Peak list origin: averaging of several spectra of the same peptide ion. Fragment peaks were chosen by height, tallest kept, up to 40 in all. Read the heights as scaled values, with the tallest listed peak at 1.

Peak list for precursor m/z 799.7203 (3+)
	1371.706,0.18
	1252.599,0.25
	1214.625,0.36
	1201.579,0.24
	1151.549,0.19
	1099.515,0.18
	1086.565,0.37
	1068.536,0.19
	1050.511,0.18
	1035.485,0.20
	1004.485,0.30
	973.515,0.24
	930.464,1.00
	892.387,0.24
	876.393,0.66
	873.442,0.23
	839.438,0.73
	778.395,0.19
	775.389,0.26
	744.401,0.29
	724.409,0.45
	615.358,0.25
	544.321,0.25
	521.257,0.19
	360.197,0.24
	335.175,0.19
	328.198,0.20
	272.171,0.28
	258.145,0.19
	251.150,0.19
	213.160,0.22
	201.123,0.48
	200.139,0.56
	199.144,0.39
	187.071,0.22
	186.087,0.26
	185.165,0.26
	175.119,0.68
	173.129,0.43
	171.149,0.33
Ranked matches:
1) AKQDLEM(+15.99)EALTFKPEEWGMK (good)
Modifications: oxidation on M7
Formula: C106H165N25O34S2
Explained intensity: 24%
Taxon: Escherichia coli
Order not shown by the fragments: A1-K2, D4-L10, P14-E16, G18-K20
Assigned peaks: 335.18 -> y3, 521.26 -> y4, 876.39 -> y7, 1004.49 -> y8, 1151.55 -> y9, 1252.60 -> y10, 1035.49 -> y17 2+, 1099.52 -> y18 2+, 200.14 -> b2, 328.20 -> b3, 778.40 -> precursor-CH4SO 3+

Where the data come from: Species sampled: Escherichia coli. The experiment used HCD for fragmentation.